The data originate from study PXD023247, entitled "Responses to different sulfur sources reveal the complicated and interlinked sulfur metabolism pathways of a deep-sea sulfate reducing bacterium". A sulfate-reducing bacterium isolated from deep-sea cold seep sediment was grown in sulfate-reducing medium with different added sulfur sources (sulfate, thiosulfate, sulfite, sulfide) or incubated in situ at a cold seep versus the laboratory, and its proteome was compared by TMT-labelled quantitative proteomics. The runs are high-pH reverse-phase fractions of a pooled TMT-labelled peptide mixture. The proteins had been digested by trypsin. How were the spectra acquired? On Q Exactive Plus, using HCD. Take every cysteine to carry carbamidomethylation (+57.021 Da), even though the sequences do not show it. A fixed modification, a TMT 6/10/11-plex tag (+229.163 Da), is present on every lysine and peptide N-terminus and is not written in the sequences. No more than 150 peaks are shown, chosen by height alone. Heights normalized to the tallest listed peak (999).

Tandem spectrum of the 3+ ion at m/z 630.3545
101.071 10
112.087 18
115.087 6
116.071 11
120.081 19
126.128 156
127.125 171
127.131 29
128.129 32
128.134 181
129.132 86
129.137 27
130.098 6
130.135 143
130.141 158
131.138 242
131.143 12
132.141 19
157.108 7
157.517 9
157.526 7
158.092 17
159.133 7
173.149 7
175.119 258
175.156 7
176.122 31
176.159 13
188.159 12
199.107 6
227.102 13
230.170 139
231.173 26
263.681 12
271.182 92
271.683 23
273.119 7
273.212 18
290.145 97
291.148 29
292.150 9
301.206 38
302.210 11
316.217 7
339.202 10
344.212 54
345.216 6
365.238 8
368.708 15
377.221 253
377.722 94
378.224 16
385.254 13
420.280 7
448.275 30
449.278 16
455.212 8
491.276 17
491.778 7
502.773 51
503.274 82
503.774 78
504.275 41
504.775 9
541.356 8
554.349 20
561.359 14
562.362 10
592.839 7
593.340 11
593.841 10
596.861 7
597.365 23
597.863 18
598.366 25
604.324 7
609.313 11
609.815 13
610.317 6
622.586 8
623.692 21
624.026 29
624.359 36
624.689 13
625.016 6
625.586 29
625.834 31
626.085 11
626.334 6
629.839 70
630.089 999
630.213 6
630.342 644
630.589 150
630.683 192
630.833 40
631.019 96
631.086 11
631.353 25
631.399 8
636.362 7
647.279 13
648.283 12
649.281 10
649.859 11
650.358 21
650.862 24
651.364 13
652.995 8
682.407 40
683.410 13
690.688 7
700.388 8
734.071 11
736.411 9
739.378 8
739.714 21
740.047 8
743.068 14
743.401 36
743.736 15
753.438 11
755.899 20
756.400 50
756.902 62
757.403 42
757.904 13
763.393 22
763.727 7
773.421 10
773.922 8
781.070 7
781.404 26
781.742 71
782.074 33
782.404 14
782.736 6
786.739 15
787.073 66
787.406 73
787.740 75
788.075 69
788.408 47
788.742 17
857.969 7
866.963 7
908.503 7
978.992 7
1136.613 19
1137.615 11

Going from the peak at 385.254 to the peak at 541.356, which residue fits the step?
The interval measures 156.102 and matches arginine (R), residue mass 156.101.

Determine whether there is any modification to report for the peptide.
None.

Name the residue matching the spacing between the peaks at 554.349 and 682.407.
Observed difference: 128.058. Matching residue: glutamine (Q). Residue mass: 128.059.

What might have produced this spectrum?
  NPLQPEIDPDRPIR	99%

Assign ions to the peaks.
  101.071 imm. Q
  112.087 imm. R-17
  126.128 reporter
  127.125 reporter
  127.131 reporter
  128.129 reporter
  128.134 reporter
  129.132 reporter
  129.137 reporter
  130.135 reporter
  130.141 reporter
  131.138 reporter
  131.143 reporter
  132.141 reporter 13C
  157.108 y(1)-18
  158.092 y(1)-17
  175.119 y(1)
  176.122 y(1) 13C
  230.170 intact tag
  231.173 intact tag 13C
  271.182 y(4)^2
  271.683 y(4)^2 13C
  316.217 a(1)
  339.202 int(PLQ)
  344.212 b(1)
  345.216 b(1) 13C
  368.708 y(6)-17^2
  377.221 y(6)^2
  377.722 y(6)^2 13C
  378.224 y(6)^2 13C2
  385.254 y(3)
  455.212 int(PEID)
  491.276 y(8)^2
  491.778 y(8)^2 13C
  541.356 y(4)
  554.349 b(3)
  604.324 y(10)^2
  682.407 b(4)
  683.410 b(4) 13C
  736.411 y(6)-17
  753.438 y(6)
  773.421 y(13)^2
  773.922 y(13)^2 13C
  857.969 b(13)^2
  908.503 b(6)
  1136.613 b(8)
  1137.615 b(8) 13C